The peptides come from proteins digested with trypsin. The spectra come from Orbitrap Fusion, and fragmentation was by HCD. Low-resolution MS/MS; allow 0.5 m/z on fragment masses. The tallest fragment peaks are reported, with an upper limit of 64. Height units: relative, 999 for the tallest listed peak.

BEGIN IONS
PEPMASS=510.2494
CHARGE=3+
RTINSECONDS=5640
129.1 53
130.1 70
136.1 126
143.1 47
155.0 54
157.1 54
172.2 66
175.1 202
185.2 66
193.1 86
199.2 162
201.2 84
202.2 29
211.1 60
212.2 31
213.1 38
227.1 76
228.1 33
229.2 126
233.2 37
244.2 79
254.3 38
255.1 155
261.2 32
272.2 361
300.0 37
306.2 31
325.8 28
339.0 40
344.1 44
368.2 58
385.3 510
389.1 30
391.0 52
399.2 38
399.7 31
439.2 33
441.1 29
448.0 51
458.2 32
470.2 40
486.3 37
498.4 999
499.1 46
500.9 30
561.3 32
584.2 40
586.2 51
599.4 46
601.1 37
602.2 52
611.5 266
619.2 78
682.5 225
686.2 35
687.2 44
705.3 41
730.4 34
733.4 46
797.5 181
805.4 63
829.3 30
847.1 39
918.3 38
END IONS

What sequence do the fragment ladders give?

The precursor ion (m/z 510.2494, charge 3+) has a neutral mass of 1527.726 Da.

For the y series, read from the C-terminus and start from water plus a proton (19.018):
y1 175.1: +156.1 = R
y2 272.2: +97.1 = P
y3 385.3: +113.1 = L/I
y4 498.4: +113.1 = L/I
y5 611.5: +113.1 = L/I
y6 682.5: +71.0 = A
y7 797.5: +115.0 = D
Between the last y ion and the whole peptide (MH+): 731.2 = a gap of unknown composition

The b-ion series, read from the N-terminus, with a start of 1.007 (one proton):
b2 172.2: +171.2 = a gap that may be G + N (this step gives no order)
b3 229.2: +57.0 = G
b4 389.1: +159.9 = C(+57.02)
b6 619.2: +230.1 = a gap that may be D + D, or E + T, or M + V (this step gives no order)
b(n) 918.3: +299.1 = a gap that may be L/I + W (this step gives no order)

Joining the ladders at b 619.2 and y 797.5: 113.0 = L/I

Putting the steps together: {171.2}GC[Carbamidomethyl]{230.1}LDALLLPR. This is not a full sequence. L stands for leucine or isoleucine, which have the same mass.

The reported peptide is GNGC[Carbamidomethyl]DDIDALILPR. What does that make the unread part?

GN weighs 171.064, for the gap of 171.2.
DD weighs 230.054, for the gap of 230.1.
Total: 1527.735 Da calculated, 1527.726 Da from the precursor.

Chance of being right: 0.99
Fragment assignments:
- y4, 498.4
- y3, 385.3
- y2, 272.2
- y5, 611.5
- y6, 682.5
- y1, 175.1
- y7, 797.5
- y2-NH3, 255.1
- b3, 229.2
- y3++, 193.1
- a3, 201.2
- b6, 619.2
- b2, 172.2
- b3-H2O, 211.1
- b6-NH3, 602.2
- b9, 918.3
- b8-H2O, 829.3
- b4, 389.1